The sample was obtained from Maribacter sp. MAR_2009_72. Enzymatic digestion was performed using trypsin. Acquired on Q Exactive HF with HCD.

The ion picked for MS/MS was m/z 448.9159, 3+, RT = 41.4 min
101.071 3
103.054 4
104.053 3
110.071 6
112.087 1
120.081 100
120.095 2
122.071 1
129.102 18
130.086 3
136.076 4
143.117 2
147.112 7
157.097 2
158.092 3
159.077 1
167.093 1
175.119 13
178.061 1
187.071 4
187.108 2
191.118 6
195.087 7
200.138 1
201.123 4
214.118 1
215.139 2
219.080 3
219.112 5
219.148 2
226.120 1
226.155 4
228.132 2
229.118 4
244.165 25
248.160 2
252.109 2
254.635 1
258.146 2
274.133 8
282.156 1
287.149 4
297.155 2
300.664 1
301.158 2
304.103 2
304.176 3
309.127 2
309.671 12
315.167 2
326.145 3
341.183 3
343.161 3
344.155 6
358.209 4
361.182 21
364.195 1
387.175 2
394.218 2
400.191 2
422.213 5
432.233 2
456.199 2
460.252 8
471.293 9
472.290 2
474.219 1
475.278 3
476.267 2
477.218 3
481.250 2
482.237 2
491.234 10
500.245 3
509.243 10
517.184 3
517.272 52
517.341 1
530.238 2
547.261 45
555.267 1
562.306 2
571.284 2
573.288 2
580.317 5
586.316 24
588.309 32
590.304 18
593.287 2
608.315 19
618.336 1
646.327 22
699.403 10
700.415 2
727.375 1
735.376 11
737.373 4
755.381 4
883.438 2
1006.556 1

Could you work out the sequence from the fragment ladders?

The precursor at m/z 448.9159, charge 3+, has a neutral mass of 1343.726 Da.

y ions, from the C-terminus, starting at water plus a proton (19.018):
y1 147.112: +128.094 = K
y2 244.165: +97.053 = P
y3 358.209: +114.044 = N
y4 471.293: +113.084 = L/I
y5 586.316: +115.023 = D
y6 699.403: +113.087 = L/I
Step from the last y ion to MH+: 645.33 = an unread stretch

b series, read from the N-terminus, starting from a proton (1.007):
b2 304.176: +303.169 = possibly F + R (order not shown)
b3 432.233: +128.057 = Q
b4 547.261: +115.028 = D
b5 646.327: +99.066 = V

Result: [303.169]QDVLDLNPK, incomplete where a mass is shown. L = Leu or Ile.

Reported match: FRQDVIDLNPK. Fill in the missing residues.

- FR: calculated 303.170, observed 303.169
Its calculated mass is 1343.720 Da, and the precursor gives 1343.726.

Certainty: 0.99
Interpreted peaks: 101.071 immonium Q; 112.087 immonium R-NH3; 120.081 immonium F; 129.102 y1-H2O+; 130.086 y1-NH3+; 147.112 y1+; 200.138 internal-LN-CO; 201.123 internal-ID-CO; 226.155 y2-H2O+; 228.132 internal-LN; 229.118 internal-ID; 244.165 y2+; 274.133 b4++; 287.149 b2-NH3+; 304.176 b2+; 341.183 y3-NH3+; 343.161 internal-QDV; 358.209 y3+; 400.191 internal-RQD; 432.233 b3+; 471.293 y4+; 530.238 b4-NH3+; 547.261 b4+; 586.316 y5+; 618.336 a5+; 646.327 b5+; 699.403 y6+